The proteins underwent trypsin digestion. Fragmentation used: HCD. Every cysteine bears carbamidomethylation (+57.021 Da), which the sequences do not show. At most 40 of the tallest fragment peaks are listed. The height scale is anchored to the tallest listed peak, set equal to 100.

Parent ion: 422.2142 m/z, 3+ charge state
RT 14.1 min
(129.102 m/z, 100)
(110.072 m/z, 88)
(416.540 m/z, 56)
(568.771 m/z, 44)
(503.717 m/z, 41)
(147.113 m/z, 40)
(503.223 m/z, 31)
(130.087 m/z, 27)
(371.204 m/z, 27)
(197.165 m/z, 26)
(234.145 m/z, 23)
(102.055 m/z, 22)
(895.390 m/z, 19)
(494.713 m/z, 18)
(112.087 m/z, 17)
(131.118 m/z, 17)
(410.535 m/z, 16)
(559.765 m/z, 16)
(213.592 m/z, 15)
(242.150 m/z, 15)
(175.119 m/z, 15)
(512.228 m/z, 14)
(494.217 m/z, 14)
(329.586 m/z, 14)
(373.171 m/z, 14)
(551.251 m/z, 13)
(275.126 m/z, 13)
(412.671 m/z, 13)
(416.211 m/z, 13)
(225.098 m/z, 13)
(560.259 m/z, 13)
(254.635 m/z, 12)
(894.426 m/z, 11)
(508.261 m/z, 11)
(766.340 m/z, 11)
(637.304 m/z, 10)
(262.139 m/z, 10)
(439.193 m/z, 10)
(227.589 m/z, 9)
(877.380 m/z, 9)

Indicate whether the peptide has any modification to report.
Negative.

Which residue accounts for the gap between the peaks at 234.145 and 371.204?
Peak-to-peak difference 137.059; matches histidine (H), residue mass 137.059.

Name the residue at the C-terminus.
K, that is, lysine.

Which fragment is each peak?
y1 +K	147.11
y2 +S	234.15
y3 +H	371.20
y4 +H	508.26
y4(2+)	254.64
y5 +E	637.30
y6 +E	766.34
y7 +E	895.39
y8(2+) +Q	512.23
y9(2+) +L	568.77
b7	894.43
b9(2+) +HS	559.77
y1-H2O	129.10
y1-NH3	130.09
y7-H2O	877.38
y7-H2O(2+)	439.19
y8-H2O(2+)	503.22
y8-NH3(2+)	503.72
y9-NH3(2+)	560.26
b9-NH3(2+)	551.25
precursor-H2O(3+)	416.21
precursor-NH3(3+)	416.54
HS internal	225.10
LQ internal	242.15
HH internal	275.13
E immonium	102.06
H immonium	110.07

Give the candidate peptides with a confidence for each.
- KLQEEEHHSK (firm)